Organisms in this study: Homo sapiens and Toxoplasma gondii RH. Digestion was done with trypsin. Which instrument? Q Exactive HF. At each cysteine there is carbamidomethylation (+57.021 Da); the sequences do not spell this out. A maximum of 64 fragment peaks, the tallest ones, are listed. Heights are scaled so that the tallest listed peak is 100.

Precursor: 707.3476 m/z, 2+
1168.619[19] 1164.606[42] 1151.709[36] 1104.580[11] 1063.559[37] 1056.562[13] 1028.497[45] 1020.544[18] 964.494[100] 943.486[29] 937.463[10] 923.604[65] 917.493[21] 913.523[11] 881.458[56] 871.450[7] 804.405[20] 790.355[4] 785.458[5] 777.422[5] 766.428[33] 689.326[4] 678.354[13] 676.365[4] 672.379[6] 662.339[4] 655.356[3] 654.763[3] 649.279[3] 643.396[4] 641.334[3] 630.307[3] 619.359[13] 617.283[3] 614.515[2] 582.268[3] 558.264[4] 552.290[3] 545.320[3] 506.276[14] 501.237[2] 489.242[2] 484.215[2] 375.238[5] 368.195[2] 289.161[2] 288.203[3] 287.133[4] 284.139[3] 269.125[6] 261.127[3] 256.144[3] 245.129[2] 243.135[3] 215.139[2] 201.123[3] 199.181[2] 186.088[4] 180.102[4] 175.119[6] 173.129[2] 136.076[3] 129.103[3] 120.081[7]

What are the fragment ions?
{"y1": 175.12, "y2": 288.20, "y3": 375.24, "y4": 506.28, "y5": 619.36, "y6": 766.43, "y7": 881.46, "y8": 1028.50, "b2": 186.09, "b3": 287.13, "y8-64": 964.49, "y9-64": 1063.56, "y10-64": 1164.61, "b3-18": 269.13, "b4-18": 368.20, "immonium F": 120.08}

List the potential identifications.
GQTVM(ox)DFLMSLR
Estimated confidence: 99%

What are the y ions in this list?
y1, y2, y3, y4, y5, y6, y7 and y8.

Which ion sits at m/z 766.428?
m/z 766.428 is identified as y6, representing the last 6 residues (FLMSLR), charge 1+.

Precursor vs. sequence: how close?
Theoretical m/z = 707.3469, thus error = +1.0 ppm.

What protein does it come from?
Glucosephosphate-mutase GPM2 (BN1205_009980, B9PVD0, Toxoplasma gondii), residues 455 to 466.